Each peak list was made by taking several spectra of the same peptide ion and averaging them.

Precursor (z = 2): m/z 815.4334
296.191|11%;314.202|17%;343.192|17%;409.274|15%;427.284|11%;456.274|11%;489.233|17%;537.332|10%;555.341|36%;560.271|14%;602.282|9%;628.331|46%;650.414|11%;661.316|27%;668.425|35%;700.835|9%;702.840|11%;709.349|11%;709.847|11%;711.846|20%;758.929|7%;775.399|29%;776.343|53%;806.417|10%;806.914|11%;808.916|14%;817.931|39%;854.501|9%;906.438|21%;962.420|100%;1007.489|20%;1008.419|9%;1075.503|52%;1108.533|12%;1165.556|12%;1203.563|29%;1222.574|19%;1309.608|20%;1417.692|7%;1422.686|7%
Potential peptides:
  LVTLQIWDTAGQER - confident, 99%
Mods: none | Molecular formula: C72H116N20O23 | Matched intensity: 65% | Bonds covered: 9 of 13
Fragment ions: 489.233 = y(4), 560.271 = y(5), 661.316 = y(6), 776.343 = y(7), 962.420 = y(8), 1075.503 = y(9), 1203.563 = y(10), 602.282 = y(10)²⁺, 1417.692 = y(12), 709.349 = y(12)²⁺, 314.202 = b(3), 427.284 = b(4), 555.341 = b(5), 668.425 = b(6), 854.501 = b(7), 700.835 = y(12)-NH3²⁺, 296.191 = b(3)-H2O, 409.274 = b(4)-H2O, 537.332 = b(5)-H2O, 650.414 = b(6)-H2O, 806.417 = parent-H2O²⁺, 806.914 = parent-NH3²⁺, 343.192 = internal TLQ, 456.274 = internal TLQI, 709.847 = y(12)²⁺ isotope

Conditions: Origin (species): Zea mays. Fragmentation mode: CID.